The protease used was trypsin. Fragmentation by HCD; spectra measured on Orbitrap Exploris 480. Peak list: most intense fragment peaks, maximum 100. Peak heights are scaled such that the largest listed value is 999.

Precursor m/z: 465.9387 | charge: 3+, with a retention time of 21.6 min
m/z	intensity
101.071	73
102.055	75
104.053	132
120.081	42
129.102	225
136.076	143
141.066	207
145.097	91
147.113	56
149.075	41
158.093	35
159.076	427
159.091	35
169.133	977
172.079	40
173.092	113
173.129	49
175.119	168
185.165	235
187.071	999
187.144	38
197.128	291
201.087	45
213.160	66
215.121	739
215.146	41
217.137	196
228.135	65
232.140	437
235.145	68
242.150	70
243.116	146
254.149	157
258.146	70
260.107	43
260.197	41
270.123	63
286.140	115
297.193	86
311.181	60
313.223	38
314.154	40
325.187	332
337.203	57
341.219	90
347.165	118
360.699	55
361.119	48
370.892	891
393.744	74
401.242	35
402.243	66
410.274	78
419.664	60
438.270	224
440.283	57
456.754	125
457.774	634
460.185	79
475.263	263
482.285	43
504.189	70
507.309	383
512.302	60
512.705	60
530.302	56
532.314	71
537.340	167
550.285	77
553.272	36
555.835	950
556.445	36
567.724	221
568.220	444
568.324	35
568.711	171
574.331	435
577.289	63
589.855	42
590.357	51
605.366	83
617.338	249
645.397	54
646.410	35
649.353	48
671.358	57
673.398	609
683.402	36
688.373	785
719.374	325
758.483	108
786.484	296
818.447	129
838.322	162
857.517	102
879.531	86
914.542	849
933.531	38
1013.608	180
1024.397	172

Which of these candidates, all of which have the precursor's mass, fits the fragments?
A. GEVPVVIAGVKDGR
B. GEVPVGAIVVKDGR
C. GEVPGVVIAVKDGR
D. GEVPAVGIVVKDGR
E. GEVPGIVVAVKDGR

Final answer: B, GEVPVGAIVVKDGR. Matched fragment ions of the b and y series: 13 for A, 18 for B, 12 for C, 15 for D and 11 for E.

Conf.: 0.99
Interpreted peaks: {"102.06": "imm. E", "158.09": "y1-17", "159.08": "a2", "175.12": "y1", "187.07": "b2", "228.14": "internal VGA", "232.14": "y2", "242.15": "internal GAI", "254.15": "internal PVG", "258.15": "a3", "286.14": "b3", "325.19": "internal PVGA", "337.20": "y6^2", "341.22": "internal VGAI", "347.17": "y3", "370.89": "y11^3", "393.74": "y7^2", "438.27": "internal PVGAI", "457.77": "y9^2", "475.26": "y4", "507.31": "y10^2", "537.34": "internal PVGAIV", "555.84": "y11^2", "574.33": "y5", "605.37": "y12^2", "673.40": "y6", "786.48": "y7", "857.52": "y8", "914.54": "y9", "1013.61": "y10"}